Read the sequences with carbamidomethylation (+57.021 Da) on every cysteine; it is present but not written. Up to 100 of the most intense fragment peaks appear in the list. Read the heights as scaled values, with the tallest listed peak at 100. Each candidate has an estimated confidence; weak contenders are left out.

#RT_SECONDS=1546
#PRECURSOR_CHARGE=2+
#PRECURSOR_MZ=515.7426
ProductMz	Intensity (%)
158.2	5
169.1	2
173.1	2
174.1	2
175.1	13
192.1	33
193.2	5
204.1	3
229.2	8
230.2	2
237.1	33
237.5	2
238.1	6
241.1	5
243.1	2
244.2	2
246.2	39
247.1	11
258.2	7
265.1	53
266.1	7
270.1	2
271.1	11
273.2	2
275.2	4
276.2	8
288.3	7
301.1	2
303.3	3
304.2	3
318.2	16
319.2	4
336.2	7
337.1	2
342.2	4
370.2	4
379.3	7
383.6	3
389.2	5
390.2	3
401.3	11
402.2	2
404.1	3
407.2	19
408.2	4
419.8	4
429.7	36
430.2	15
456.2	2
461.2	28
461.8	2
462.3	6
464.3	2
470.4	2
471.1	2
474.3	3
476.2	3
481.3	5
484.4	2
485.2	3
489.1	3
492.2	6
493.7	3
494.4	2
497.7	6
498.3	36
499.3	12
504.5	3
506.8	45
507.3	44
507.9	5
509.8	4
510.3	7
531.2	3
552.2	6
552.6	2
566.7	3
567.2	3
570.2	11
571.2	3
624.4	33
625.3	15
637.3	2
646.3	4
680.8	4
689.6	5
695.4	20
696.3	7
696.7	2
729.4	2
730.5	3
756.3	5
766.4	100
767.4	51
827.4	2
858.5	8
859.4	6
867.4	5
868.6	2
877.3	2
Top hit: YTAAYGEAGK [firm]
Modified residues: none; Formula: C46H67N11O16; Calculated monoisotopic mass: 1029.4767 Da; Precursor mass error: -5.9 ppm; Share of listed intensity explained: 50%; Backbone bonds with an ion: 8 of 9; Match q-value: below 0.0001; Organism: Prymnesium parvum; Measured neutral mass: 1029.471 Da; Order not fixed by the main ion series: G9-K10
Explained peaks:
* 204.1 = y2 +GK
* 275.2 = y3 +A
* 404.1 = y4 +E
* 461.2 = y5 +G
* 624.4 = y6 +Y
* 695.4 = y7 +A
* 766.4 = y8 +A
* 867.4 = y9 +T
* 265.1 = b2 +YT
* 336.2 = b3 +A
* 407.2 = b4 +A
* 570.2 = b5 +Y
* 756.3 = b7 +GE
* 827.4 = b8 +A
* 258.2 = y3-NH3
* 318.2 = b3-H2O
* 389.2 = b4-H2O
* 237.1 = a2
* 379.3 = a4
* 506.8 = precursor-H2O++
* 408.2 = b4 M+1
* 571.2 = b5 M+1
* 625.3 = y6 M+1
* 696.3 = y7 M+1
* 767.4 = y8 M+1
* 868.6 = y9 M+1

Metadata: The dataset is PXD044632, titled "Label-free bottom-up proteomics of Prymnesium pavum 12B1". The biological source of the sample is Prymnesium parvum. Recorded for this sample: strain: 12B1; material: lyophilized cell pellet; extract: tryptic peptides (urea/SDS lysate). Protein cleavage by trypsin. Fragmentation by CID; spectra measured on Orbitrap Fusion. Expect fragment mass errors of up to 0.5 m/z.